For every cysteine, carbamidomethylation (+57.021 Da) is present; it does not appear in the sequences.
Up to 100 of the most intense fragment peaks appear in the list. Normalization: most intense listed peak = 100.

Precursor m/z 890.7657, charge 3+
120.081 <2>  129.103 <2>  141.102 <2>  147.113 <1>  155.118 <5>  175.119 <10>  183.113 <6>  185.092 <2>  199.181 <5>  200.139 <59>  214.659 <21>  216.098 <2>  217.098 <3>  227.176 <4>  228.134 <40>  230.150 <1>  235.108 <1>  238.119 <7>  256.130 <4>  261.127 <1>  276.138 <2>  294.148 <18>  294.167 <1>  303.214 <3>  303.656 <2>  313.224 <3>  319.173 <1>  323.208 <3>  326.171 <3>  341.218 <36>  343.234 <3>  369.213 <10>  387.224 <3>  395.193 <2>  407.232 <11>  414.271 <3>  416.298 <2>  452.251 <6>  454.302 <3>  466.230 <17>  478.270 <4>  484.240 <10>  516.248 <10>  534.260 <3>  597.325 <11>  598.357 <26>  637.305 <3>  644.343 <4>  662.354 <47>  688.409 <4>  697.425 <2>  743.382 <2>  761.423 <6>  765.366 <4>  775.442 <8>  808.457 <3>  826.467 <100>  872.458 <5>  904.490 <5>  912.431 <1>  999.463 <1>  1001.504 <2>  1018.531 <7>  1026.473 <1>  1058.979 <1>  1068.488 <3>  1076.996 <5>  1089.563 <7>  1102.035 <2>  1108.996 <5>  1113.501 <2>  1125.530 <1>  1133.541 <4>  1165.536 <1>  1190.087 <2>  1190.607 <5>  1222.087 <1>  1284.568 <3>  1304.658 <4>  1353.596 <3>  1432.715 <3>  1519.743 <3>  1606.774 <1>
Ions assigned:
y1 +R: 175.119
y2 +K: 303.214
y3 +L: 416.298
y6 +SNA: 688.409
y7 +S: 775.442
y8 +E: 904.490
y9 +N: 1018.531
y10 +A: 1089.563
y11 +T: 1190.607
y12 +N: 1304.658
y13 +Q: 1432.715
y14 +S: 1519.743
y15 +S: 1606.774
y20++: 1108.996
y21++ +I: 1165.536
y22++ +L: 1222.087
b2 +NI: 228.134
b3 +L: 341.218
b4 +I: 454.302
y9-NH3: 1001.504
y20-CH4SO++: 1076.996
y22-CH4SO++: 1190.087
b3-H2O: 323.208
b10-H2O: 1133.541
a2: 200.139
a3: 313.224
Sequence: NILITTNM(+15.99)M(+15.99)SSQNTANESSNALKR
P(correct): 99%
Explained intensity: 35%; Bond coverage: 16 of 23; Protein's organism: Homo sapiens

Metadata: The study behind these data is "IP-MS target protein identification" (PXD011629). The sample: material: SDS-PAGE gel band of immunoprecipitate; treatment: immunoprecipitation with monoclonal antibody; extract: antibody pull-down, in-gel digest. The proteins underwent trypsin digestion. Which fragmentation method? HCD.